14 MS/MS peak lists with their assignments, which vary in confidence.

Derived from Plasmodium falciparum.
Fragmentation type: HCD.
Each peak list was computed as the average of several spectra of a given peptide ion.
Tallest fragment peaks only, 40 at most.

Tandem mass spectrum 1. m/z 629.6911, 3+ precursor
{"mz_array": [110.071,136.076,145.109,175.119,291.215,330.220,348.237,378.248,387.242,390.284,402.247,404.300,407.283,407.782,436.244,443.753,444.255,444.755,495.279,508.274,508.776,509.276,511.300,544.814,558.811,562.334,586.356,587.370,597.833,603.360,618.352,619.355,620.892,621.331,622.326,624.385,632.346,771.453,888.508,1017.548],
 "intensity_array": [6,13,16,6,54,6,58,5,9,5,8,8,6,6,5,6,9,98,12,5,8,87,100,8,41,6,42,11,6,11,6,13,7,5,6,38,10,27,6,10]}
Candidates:
#1 (+144.10)-K(+144.10)LENDEVFIYGK(+144.10) (0.99)
Formula: C79[13C]9H139N18[15N]3O24
Bond coverage: 9 of 11
Order not shown by the fragments: K1-E3
Peak identities: 511.300 [y3]; 444.755 [b5++]; 509.276 [b6++]; 348.237 [y2]; 291.215 [y1]; 558.811 [b7++]; 624.385 [y4]; 771.453 [y5]; 145.109 [intact tag]; 136.076 [immonium Y]; 632.346 [b8++]; 1017.548 [b6]; 387.242 [b4++]; 888.508 [b5]; 330.220 [b3++]; 436.244 [b5-NH3++]

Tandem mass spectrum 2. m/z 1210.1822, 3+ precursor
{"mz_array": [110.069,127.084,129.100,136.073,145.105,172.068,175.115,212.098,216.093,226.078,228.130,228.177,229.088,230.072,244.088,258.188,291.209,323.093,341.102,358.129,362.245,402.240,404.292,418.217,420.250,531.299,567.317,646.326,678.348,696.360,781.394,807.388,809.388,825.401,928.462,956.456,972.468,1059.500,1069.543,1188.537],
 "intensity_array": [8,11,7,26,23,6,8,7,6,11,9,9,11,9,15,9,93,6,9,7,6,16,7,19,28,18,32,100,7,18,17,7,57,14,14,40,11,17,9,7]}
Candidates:
#1 (+144.10)-LC(+57.02)LDYFIENNENDMDC(+57.02)SYESFEEFEK(+144.10) (0.99)
Formula: C152[13C]6H226N34[15N]2O56S3
Bond coverage: 15 of 25
Order not shown by the fragments: E8-Y18
Peak identities: 646.326 [b4]; 291.209 [y1]; 809.388 [b5]; 956.456 [b6]; 567.317 [y3]; 420.250 [y2]; 136.073 [immonium Y]; 145.105 [intact tag]; 418.217 [b2]; 696.360 [y4]; 531.299 [b3]; 781.394 [a5]; 1059.500 [y7]; 402.240 [y2-H2O]; 244.088 [internal-EN]; 928.462 [a6]; 825.401 [y5]; 229.088 [internal-NN]; 226.078 [internal-EN-H2O]; 972.468 [y6]; 1069.543 [b7]; 258.188 [b1]; 230.072 [internal-ND]; 1188.537 [y8]; 358.129 [internal-ENN]; 678.348 [y4-H2O]; 807.388 [y5-H2O]; 216.093 [internal-EN-CO]

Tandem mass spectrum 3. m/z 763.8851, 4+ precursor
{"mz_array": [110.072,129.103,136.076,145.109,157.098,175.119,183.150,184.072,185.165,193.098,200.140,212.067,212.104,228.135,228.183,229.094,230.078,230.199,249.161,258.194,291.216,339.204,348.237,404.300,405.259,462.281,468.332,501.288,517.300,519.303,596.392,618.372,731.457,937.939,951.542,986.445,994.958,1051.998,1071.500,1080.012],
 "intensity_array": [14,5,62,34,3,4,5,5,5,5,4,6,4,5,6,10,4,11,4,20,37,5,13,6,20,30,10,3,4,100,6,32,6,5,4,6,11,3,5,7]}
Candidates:
#1 (+144.10)-IPIQNNNNNNNHDNNNIGYLVGGGGK(+144.10) (0.99)
Formula: C122[13C]6H202N42[15N]2O43
Bond coverage: 14 of 25
Order not shown by the fragments: P2-I3, N5-N15
Peak identities: 519.303 [y5]; 136.076 [immonium Y]; 291.216 [y1]; 145.109 [intact tag]; 618.372 [y6]; 462.281 [y4]; 405.259 [y3]; 258.194 [b1]; 110.072 [immonium H]; 348.237 [y2]; 994.958 [b16++]; 230.199 [a1]; 468.332 [b3]; 229.094 [internal-NN]; 1080.012 [b18++]; 731.457 [y7]; 596.392 [b4]; 986.445 [b16-NH3++]; 129.103 [internal-VG-CO]; 228.135 [internal-NI]; 937.939 [b15++]; 1071.500 [b18-NH3++]; 339.204 [internal-PIQ]; 200.140 [internal-NI-CO]; 230.078 [internal-DN]; 951.542 [y9]; 157.098 [internal-VG]

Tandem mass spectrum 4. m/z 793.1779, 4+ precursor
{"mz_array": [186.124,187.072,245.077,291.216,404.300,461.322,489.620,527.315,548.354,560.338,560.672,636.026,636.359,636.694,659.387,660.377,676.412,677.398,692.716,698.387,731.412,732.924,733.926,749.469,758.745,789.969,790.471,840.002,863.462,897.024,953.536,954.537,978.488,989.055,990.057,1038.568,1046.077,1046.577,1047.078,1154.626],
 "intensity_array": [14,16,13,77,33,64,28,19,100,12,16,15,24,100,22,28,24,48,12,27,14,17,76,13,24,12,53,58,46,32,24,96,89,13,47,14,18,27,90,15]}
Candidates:
#1 (+144.10)-K(+144.10)LFEC(+57.02)IK(+144.10)DLVNDANVDADESGLK(+144.10) (0.99)
Formula: C127[13C]12H229N33[15N]4O44S
Bond coverage: 15 of 22
Protein: Proliferating cell nuclear antigen 1 (PCNA1, P61074)
Order not shown by the fragments: K1-K7, A17-D18
Peak identities: 548.354 [y4]; 636.694 [b12+++]; 954.537 [b12++]; 1047.078 [b14++]; 978.488 [y8]; 291.216 [y1]; 733.926 [b8++]; 461.322 [y3]; 840.002 [b10++]; 790.471 [b9++]; 677.398 [y5]; 990.057 [b13++]; 863.462 [y7]; 404.300 [y2]; 897.024 [b11++]; 489.620 [b8+++]; 660.377 [b13+++]; 698.387 [b14+++]; 676.412 [b7++]; 659.387 [y5-H2O]; 527.315 [b9+++]; 187.072 [internal-DA]; 560.672 [b10+++ iso1]; 731.412 [b15+++]; 1038.568 [b14-NH3++]; 245.077 [internal-DE]; 560.338 [b10+++]

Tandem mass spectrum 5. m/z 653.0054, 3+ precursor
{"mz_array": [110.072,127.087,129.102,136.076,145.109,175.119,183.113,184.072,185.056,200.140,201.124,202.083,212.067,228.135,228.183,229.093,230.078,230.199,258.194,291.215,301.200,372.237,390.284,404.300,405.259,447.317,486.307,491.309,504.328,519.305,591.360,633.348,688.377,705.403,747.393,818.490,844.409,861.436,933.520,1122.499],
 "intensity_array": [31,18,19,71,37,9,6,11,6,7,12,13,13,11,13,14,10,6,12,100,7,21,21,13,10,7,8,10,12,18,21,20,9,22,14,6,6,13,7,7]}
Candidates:
#1 (+144.10)-INFNNNYDINSNVK(+144.10) (0.99)
Formula: C80[13C]6H133N23[15N]2O27
Bond coverage: 13 of 13
Order not shown by the fragments: none
Peak identities: 291.215 [y1]; 136.076 [immonium Y]; 145.109 [intact tag]; 705.403 [y5]; 372.237 [b2]; 390.284 [y2]; 591.360 [y4]; 633.348 [b4]; 519.305 [b3]; 747.393 [b5]; 229.093 [internal-NN]; 202.083 [internal-NS]; 861.436 [b6]; 258.194 [b1]; 504.328 [y3]; 228.135 [internal-IN]; 184.072 [internal-NS-H2O]; 491.309 [a3]; 688.377 [y5-NH3]; 933.520 [y7]; 200.140 [internal-IN-CO]; 1122.499 [b8-NH3]; 230.199 [a1]; 818.490 [y6]; 844.409 [b6-NH3]

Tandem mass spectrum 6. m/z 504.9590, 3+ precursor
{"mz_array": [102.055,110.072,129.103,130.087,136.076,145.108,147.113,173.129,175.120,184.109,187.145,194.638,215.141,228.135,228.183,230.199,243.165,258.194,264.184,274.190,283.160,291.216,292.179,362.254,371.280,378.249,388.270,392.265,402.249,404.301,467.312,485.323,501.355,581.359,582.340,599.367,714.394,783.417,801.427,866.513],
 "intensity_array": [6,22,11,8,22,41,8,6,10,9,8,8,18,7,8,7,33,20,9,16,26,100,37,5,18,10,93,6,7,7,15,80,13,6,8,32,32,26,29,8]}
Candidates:
#1 (+144.10)-LINNDSINPPK(+144.10) (0.99)
Formula: C61[13C]6H113N17[15N]2O20
Bond coverage: 9 of 10
Order not shown by the fragments: I7-N8
Peak identities: 291.216 [y1]; 388.270 [y2]; 485.323 [b3]; 145.108 [intact tag]; 243.165 [y3++]; 714.394 [b5]; 599.367 [b4]; 801.427 [b6]; 783.417 [b6-H2O]; 258.194 [b1]; 371.280 [b2]; 274.190 [y1-NH3]; 467.312 [b3-H2O]; 582.340 [b4-NH3]; 194.638 [y2++]; 230.199 [a1]; 228.135 [internal-IN]; 581.359 [b4-H2O]

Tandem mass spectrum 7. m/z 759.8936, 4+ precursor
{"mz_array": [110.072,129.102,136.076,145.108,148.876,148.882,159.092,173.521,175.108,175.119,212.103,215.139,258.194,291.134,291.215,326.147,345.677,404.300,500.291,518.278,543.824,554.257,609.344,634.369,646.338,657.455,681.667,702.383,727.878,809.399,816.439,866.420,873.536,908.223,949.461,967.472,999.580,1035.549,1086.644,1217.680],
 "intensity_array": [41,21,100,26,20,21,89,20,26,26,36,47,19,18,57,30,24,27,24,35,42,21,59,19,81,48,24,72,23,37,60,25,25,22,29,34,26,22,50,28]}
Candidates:
#1 (+144.10)-LMEQYGTPNNIDIWMGGVSEPLK(+144.10)R (0.99)
Formula: C129[13C]6H214N34[15N]2O39S2
Bond coverage: 13 of 23
Order not shown by the fragments: M2-E3, P8-I11, D12-I13, G16-V18, S19-E20, P21-K23
Peak identities: 136.076 [immonium Y]; 159.092 [immonium W]; 646.338 [b4]; 702.383 [y11++]; 816.439 [y13++]; 609.344 [y10++]; 1086.644 [y9]; 657.455 [y4]; 543.824 [y9++]; 809.399 [b5]; 212.103 [internal-PN]; 518.278 [b3]; 967.472 [b7]; 326.147 [internal-PNN]; 949.461 [b7-H2O]; 1217.680 [y10]; 145.108 [intact tag]; 175.119 [y1]; 873.536 [y6]; 866.420 [b6]; 1035.549 [y17++]; 554.257 [internal-PNNID]; 258.194 [b1]

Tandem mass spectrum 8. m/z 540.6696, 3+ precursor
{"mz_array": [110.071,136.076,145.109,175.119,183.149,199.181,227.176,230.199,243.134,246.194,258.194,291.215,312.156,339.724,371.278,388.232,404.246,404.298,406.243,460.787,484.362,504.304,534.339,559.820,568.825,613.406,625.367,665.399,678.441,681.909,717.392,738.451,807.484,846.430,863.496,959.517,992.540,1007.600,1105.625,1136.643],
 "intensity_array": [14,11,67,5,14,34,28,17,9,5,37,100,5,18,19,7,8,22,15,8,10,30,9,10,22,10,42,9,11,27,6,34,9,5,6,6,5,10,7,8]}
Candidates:
#1 (+144.10)-LILESLEK(+144.10)DK(+144.10) (0.99)
Formula: C65[13C]9H130N15[15N]3O21
Bond coverage: 9 of 9
Protein: Cytoadherence-linked asexual protein 3.1 (CLAG3.1, O77310)
Order not shown by the fragments: none
Peak identities: 291.215 [y1]; 145.109 [intact tag]; 625.367 [y8++]; 258.194 [b1]; 199.181 [internal-IL-CO]; 504.304 [y6++]; 227.176 [internal-IL]; 681.909 [y9++]; 568.825 [y7++]; 371.278 [b2]; 339.724 [y3++]; 230.199 [a1]; 406.243 [y2]; 678.441 [y3]; 484.362 [b3]; 613.406 [b4]; 1007.600 [y6]; 559.820 [y7-H2O++]; 243.134 [internal-LE]; 665.399 [b9++]; 807.484 [y4]; 404.246 [y4++]; 1136.643 [y7]; 460.787 [y5++]; 388.232 [y2-H2O]

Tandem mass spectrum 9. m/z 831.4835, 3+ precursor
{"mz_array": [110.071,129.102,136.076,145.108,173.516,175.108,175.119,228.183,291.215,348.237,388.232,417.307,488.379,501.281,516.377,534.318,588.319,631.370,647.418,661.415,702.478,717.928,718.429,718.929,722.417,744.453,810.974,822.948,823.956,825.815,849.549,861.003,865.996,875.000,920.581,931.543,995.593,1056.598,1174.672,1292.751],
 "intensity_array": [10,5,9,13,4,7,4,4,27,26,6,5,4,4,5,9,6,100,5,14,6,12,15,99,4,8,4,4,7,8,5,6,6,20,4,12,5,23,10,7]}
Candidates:
#1 (+144.10)-K(+144.10)VSVFAEK(+144.10)DPSQIPWGK(+144.10) (0.99)
Formula: C105[13C]12H186N26[15N]4O29
Bond coverage: 14 of 16
Order not shown by the fragments: S3-V4, P10-S11
Peak identities: 631.370 [y4]; 718.929 [b9++]; 291.215 [y1]; 348.237 [y2]; 1056.598 [y8]; 875.000 [b12++]; 661.415 [b8++]; 145.108 [intact tag]; 931.543 [b13++]; 534.318 [y3]; 744.453 [y5]; 825.815 [precursor-NH3+++]; 865.996 [b12-H2O++]; 588.319 [internal-AEK(+144.10)D]; 702.478 [b4]; 388.232 [internal-K(+144.10)D]; 516.377 [b2]; 849.549 [b5]; 417.307 [b1]; 920.581 [b6]; 488.379 [a2]; 722.417 [y10++]; 810.974 [b11++]

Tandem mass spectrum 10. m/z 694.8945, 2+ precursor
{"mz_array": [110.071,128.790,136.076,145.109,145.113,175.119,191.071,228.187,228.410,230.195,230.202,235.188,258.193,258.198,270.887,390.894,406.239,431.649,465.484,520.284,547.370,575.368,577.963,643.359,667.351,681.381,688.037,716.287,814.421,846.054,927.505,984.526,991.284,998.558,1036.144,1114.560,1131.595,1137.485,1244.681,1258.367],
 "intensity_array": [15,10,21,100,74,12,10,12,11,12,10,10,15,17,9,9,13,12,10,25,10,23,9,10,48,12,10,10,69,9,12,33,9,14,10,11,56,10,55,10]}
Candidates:
#1 (+144.10)-IFGIFFNK(+144.10)D (0.99)
Formula: C63[13C]6H101N13[15N]2O15
Bond coverage: 7 of 8
Order not shown by the fragments: K8-D9
Peak identities: 145.109 [intact tag]; 814.421 [y5]; 1131.595 [y8]; 667.351 [y4]; 984.526 [y7]; 520.284 [y3]; 575.368 [b4]; 258.193 [b1]; 406.239 [y2]; 927.505 [y6]; 681.381 [internal-FFNK(+144.10)]; 1114.560 [y8-NH3]; 547.370 [a4]

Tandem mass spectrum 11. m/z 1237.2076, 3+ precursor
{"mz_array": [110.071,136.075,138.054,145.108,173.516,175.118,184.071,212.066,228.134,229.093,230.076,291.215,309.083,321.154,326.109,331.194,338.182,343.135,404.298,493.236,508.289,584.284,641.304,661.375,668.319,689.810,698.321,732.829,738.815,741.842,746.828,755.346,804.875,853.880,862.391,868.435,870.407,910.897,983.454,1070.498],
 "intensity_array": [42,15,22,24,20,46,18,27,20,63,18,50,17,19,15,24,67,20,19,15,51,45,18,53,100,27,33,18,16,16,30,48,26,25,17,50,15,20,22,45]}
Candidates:
#1 (+144.10)-K(+144.10)EDYNNDNNNVDNMNNSNNQSDSIC(+57.02)GIYR (0.99)
Formula: C142[13C]6H229N47[15N]2O59S2
Bond coverage: 14 of 28
Order not shown by the fragments: K1-D3, Y4-D7, N13-Q20, S23-I24, G26-I27
Peak identities: 668.319 [y5]; 338.182 [y2]; 229.093 [internal-NN]; 661.375 [b3]; 508.289 [y4]; 868.435 [y7]; 755.346 [b10++]; 175.118 [y1]; 1070.498 [y9]; 584.284 [b7++]; 698.321 [b9++]; 746.828 [b10-NH3++]; 689.810 [b9-NH3++]; 804.875 [b11++]; 853.880 [b12-NH3++]; 331.194 [b3++]; 145.108 [intact tag]; 983.454 [y8]; 343.135 [internal-NNN]; 910.897 [b13-NH3++]; 321.154 [y2-NH3]; 230.076 [internal-ND]; 641.304 [b8++]; 862.391 [b12++]; 136.075 [immonium Y]

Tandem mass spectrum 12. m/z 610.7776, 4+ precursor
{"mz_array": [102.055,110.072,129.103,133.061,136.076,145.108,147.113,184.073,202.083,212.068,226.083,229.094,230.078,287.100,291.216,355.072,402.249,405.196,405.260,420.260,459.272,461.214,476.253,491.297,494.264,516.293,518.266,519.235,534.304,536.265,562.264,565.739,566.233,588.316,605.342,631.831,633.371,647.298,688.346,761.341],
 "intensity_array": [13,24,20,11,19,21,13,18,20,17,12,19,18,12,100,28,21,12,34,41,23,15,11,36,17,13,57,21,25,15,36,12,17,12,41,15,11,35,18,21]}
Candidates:
#1 (+144.10)-MENQNTGNDVNSGNSENAEK(+144.10) (0.90)
Formula: C89[13C]6H154N30[15N]2O41S
Bond coverage: 8 of 19
Order not shown by the fragments: M1-E2, T6-E16
Peak identities: 291.216 [y1]; 605.342 [y4]; 420.260 [y2]; 491.297 [y3]; 647.298 [b4]; 761.341 [b5]; 402.249 [y2-H2O]; 145.108 [intact tag]; 519.235 [b3]; 102.055 [immonium E]; 405.196 [b2]; 287.100 [internal-GND]; 588.316 [y4-NH3]

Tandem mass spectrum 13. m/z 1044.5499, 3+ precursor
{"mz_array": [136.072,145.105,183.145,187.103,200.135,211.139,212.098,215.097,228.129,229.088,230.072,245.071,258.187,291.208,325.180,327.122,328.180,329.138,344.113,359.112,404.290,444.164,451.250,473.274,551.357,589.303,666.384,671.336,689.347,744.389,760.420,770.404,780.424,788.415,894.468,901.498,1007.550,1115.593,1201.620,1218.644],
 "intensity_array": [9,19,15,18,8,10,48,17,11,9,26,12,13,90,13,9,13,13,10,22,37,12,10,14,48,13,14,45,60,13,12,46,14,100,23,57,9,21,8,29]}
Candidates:
#1 (+144.10)-ISQDTVIVDVNDELLDPNINNDFIK(+144.10) (0.99)
Formula: C132[13C]6H223N33[15N]2O47
Bond coverage: 14 of 24
Order not shown by the fragments: S2-Q3, D4-T5, V8-D9, V10-D16, P17-N18
Peak identities: 788.415 [b6]; 291.208 [y1]; 689.347 [b5]; 901.498 [b7]; 551.357 [y3]; 212.098 [internal-PN]; 770.404 [b6-H2O]; 671.336 [b5-H2O]; 404.290 [y2]; 1218.644 [y9]; 230.072 [internal-ND]; 894.468 [y6]; 359.112 [internal-NDE]; 1115.593 [b9]; 145.105 [intact tag]; 187.103 [internal-VD-CO]; 215.097 [internal-VD]; 473.274 [b3]; 780.424 [y5]; 666.384 [y4]; 329.138 [internal-DVN]; 328.180 [internal-IVD]; 325.180 [y4-NH3++]; 258.187 [b1]; 245.071 [internal-DE]; 444.164 [internal-DVND]; 760.420 [a6]; 228.129 [internal-NI]; 344.113 [internal-NND]; 327.122 [internal-DPN]; 1007.550 [y7]; 229.088 [internal-NN]; 1201.620 [y9-NH3]; 200.135 [internal-NI-CO]

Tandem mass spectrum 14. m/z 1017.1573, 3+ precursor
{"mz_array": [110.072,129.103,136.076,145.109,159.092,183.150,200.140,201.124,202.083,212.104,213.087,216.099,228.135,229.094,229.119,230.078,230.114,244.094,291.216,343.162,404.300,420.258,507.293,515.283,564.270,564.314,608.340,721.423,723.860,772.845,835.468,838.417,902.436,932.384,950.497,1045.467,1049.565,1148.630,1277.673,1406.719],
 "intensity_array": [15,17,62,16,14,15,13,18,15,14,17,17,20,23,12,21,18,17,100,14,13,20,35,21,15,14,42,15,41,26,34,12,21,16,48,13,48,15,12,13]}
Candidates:
#1 (+144.10)-K(+144.10)NS(+79.97)NTVDSSENVEEVVDNLTSEK(+144.10) (0.50)
#2 (+144.10)-K(+144.10)NSNT(+79.97)VDSSENVEEVVDNLTSEK(+144.10) (0.45)
Localization is not certain.
Peak identities, taking the likeliest candidate: 291.216 [y1]; 950.497 [y7]; 1049.565 [y8]; 608.340 [y4]; 723.860 [b11-H3PO4++]; 507.293 [y3]; 835.468 [y6]; 772.845 [b11++]; 230.078 [internal-DN]; 902.436 [b14-H3PO4++]; 515.283 [b7-H3PO4++]; 420.258 [y2]; 228.135 [internal-NL]; 201.124 [internal-TV]; 216.099 [internal-NT]; 244.094 [internal-EN]; 145.109 [intact tag]; 1148.630 [y9]; 202.083 [internal-DN-CO]; 721.423 [y5]; 564.270 [b7++]; 343.162 [internal-ENV]; 1406.719 [y11]; 200.140 [internal-NL-CO]; 1277.673 [y10]; 229.119 [internal-VE]